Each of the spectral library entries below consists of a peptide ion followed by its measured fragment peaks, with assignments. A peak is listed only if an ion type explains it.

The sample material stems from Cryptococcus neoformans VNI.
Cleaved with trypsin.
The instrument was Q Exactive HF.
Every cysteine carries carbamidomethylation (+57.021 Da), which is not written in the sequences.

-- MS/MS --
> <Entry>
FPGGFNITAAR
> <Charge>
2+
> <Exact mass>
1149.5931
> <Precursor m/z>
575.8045
#Ion m/z	rel_int	ion
70.066	51	immonium P
74.061	1	immonium T
86.097	17	immonium L/I
120.081	34	immonium F
155.081	8	internal-PG
158.092	2	y1-NH3
175.119	8	y1
212.103	5	internal-PGG
215.140	1	internal-IT
217.133	37	a2
229.130	1	y2-NH3
245.128	18	b2
246.156	4	y2
262.119	1	internal-FN
302.150	7	b3
317.192	6	y3
331.176	7	a4
359.171	9	b4
418.240	22	y4
473.213	2	internal-PGGFN
478.245	4	a5
493.265	1	y10-H2O++
493.757	1	y10-NH3++
502.269	100	y10++
506.240	2	b5
531.324	8	y5
566.796	1	precursor-H2O++
567.293	2	precursor-NH3++
586.298	2	internal-PGGFNI
603.254	1	b6-NH3
620.283	1	b6
645.367	12	y6
792.434	3	y7
849.459	3	y8
906.479	10	y9
ID confidence: almost certain, 99%

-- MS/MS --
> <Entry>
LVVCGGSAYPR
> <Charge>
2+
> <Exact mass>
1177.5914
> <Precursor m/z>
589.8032
#Ion m/z	rel_int	ion
70.066	2	immonium P
72.081	30	immonium V
86.097	25	immonium L/I
133.043	3	immonium C(cam)
136.076	2	immonium Y
171.149	3	internal-VV-CO
175.119	1	y1
185.165	72	a2
199.144	3	internal-VV
213.160	100	b2
232.111	6	internal-VC-CO
260.106	22	internal-VC
272.172	15	y2
312.228	14	b3
317.128	2	internal-VCG
359.173	2	internal-VVC
374.147	1	internal-VCGG
434.192	11	y8++
435.235	5	y3
444.264	1	a4
472.258	4	b4
483.726	22	y9++
506.272	4	y4
593.303	4	y5
650.323	7	y6
707.346	35	y7
867.377	12	y8
966.444	5	y9
ID confidence: almost certain, 99%

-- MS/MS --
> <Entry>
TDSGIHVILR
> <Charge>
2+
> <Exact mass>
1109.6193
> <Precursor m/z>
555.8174
#Ion m/z	rel_int	ion
72.081	52	immonium V
74.061	23	a1
86.097	45	immonium L/I
110.072	23	immonium H
143.118	21	internal-GI-CO
171.113	20	internal-GI
175.119	35	y1
185.165	24	internal-VI-CO
189.087	15	a2
213.160	14	internal-VI
217.082	38	b2
240.134	12	internal-SGI-H2O
251.150	5	internal-IH
258.144	11	internal-SGI
288.202	16	y2
304.113	5	b3
319.210	20	y5++
343.125	18	b4-H2O
361.135	24	b4
375.753	6	y6++
401.286	32	y3
404.264	9	y7++
438.774	5	y8-H2O++
446.225	16	a5
447.779	100	y8++
474.219	11	b5
500.354	37	y4
505.293	11	y9++
546.811	26	precursor-H2O++
593.267	4	b6-H2O
611.278	14	b6
637.413	66	y5
710.347	6	b7
894.552	6	y8
ID confidence: almost certain, 99%

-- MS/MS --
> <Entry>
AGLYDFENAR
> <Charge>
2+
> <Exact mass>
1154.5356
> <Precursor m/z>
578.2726
#Ion m/z	rel_int	ion
84.045	3	immonium E-H2O
86.097	100	immonium L/I
87.056	3	immonium N
101.071	2	a2
102.055	2	immonium E
120.081	6	immonium F
129.066	4	b2
136.076	25	immonium Y
143.118	3	internal-GL-CO
171.113	2	internal-GL
175.119	5	y1
214.155	3	a3
242.150	25	b3
246.156	3	y2
249.160	6	internal-LY-CO
277.154	3	internal-LY
279.097	3	internal-YD
360.198	6	y3
377.218	7	a4
392.181	2	internal-LYD
405.213	2	b4
457.703	3	y7++
489.241	7	y4
514.245	2	y8++
520.238	2	b5
569.270	2	precursor-H2O++
636.309	14	y5
751.336	16	y6
914.400	3	y7
ID confidence: almost certain, 99%

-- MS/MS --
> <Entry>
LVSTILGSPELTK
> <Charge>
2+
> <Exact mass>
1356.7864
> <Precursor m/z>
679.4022
#Ion m/z	rel_int	ion
60.045	3	immonium S
70.066	16	immonium P
72.081	41	immonium V
84.045	4	immonium E-H2O
84.081	4	immonium K-NH3
86.097	100	immonium L/I
102.055	4	immonium E
129.102	12	y1-H2O
130.086	5	y1-NH3
147.113	15	y1
185.165	71	a2
187.107	4	internal-VS
197.128	6	internal-TI-H2O
199.180	5	internal-IL-CO
213.159	64	b2
215.139	5	internal-TI
227.175	5	internal-IL
248.160	4	y2
284.160	11	internal-STI-H2O
300.190	8	b3
302.171	5	internal-STI
361.243	4	y3
383.228	21	b4-H2O
401.238	9	b4
415.254	10	internal-STIL
486.328	7	a5
496.312	16	b5-H2O
514.323	12	b5
587.338	12	y5
674.371	5	y6
731.391	29	y7
844.476	18	y8
ID confidence: almost certain, 99%